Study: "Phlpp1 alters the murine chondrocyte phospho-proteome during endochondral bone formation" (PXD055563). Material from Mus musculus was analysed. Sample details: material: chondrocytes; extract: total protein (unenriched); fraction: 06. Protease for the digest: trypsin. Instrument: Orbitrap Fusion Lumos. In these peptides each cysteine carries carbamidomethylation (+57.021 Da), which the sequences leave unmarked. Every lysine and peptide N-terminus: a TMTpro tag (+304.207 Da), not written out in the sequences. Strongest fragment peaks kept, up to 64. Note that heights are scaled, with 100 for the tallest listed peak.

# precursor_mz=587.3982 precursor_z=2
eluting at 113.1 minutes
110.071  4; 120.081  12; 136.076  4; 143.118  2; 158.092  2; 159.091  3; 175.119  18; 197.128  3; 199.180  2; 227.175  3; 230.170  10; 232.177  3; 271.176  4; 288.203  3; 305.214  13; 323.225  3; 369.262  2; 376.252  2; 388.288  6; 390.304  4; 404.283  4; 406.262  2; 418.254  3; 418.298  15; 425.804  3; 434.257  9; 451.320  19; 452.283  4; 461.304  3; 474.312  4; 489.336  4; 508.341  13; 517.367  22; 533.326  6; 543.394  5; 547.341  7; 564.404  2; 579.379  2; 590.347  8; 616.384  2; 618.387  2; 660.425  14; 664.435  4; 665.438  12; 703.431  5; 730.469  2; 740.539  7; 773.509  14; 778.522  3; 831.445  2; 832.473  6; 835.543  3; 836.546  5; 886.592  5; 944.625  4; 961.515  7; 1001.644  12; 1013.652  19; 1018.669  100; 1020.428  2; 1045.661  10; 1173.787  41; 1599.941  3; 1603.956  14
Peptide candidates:
1. ELILLLR (prob. 0.60)
2. ELLLLLR (prob. 0.25)
Observed mass: 1172.782 Da
Marked peaks, assuming the first:
ion	m/z
y1-17	158.092
y1	175.119
y2-17	271.176
y2	288.203
cleaved tag	305.214
a1	406.262
b1	434.257
b2	547.341
b3	660.425
y6	740.539
b4	773.509
b5	886.592
parent	1173.787